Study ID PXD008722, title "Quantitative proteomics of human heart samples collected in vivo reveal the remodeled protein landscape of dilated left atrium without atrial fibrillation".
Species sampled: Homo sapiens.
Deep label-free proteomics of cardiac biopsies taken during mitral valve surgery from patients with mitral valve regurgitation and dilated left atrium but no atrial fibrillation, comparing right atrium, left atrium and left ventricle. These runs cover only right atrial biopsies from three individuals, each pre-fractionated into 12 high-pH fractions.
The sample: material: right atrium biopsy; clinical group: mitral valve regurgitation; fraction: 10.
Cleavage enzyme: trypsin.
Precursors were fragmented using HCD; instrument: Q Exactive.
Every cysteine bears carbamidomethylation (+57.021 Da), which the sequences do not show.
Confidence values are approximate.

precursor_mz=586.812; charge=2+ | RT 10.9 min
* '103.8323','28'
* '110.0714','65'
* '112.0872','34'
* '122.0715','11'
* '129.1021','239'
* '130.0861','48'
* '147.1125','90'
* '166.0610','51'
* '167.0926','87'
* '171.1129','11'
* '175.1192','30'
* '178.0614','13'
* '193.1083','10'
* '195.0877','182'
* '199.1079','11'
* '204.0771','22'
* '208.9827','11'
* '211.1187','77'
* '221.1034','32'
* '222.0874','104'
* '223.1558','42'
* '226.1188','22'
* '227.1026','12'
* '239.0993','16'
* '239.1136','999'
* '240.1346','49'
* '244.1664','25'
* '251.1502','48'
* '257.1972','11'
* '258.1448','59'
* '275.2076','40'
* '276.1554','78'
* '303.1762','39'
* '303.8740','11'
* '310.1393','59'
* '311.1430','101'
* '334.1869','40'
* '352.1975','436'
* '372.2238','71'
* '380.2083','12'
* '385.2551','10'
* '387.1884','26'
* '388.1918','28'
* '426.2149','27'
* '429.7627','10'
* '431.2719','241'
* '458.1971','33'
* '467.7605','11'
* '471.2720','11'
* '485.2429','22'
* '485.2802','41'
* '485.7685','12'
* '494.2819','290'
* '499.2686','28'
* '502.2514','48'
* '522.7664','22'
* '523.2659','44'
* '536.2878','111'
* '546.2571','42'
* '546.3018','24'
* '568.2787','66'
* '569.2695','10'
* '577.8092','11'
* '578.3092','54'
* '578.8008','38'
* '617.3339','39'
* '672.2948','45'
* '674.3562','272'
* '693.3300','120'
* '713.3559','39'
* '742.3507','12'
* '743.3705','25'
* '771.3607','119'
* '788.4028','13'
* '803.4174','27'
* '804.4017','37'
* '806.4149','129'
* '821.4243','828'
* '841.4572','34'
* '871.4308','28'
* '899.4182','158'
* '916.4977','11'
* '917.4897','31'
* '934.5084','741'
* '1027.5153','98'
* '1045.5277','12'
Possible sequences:
- THIFGADGARK (firm, 99%)
Mods: none | Bonds covered: 8 of 10 | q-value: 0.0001 | Source protein: Iron-sulfur cluster transfer protein NUBPL (NUBPL, Q8TB37) | Protein positions: 251-261
Fragment annotation: imm H (110.0714) | imm R-NH3 (112.0872) | y1-H2O (129.1021) | y1-NH3 (130.0861) | y1 (147.1125) | a2 (211.1187) | b2-H2O (221.1034) | HI-CO internal (223.1558) | b2 (239.1136) | HI internal (251.1502) | b3-H2O (334.1869) | b3 (352.1975) | y4 (431.2719) | y9++ (467.7605) | a4 (471.2720) | b4 (499.2686) | y10++ (536.2878) | y5 (546.3018) | prec-H2O++ (577.8092) | y6 (617.3339) | y7 (674.3562) | b7 (742.3507) | y8-H2O (803.4174) | y8-NH3 (804.4017) | y8 (821.4243) | y9-H2O (916.4977) | y9-NH3 (917.4897) | y9 (934.5084)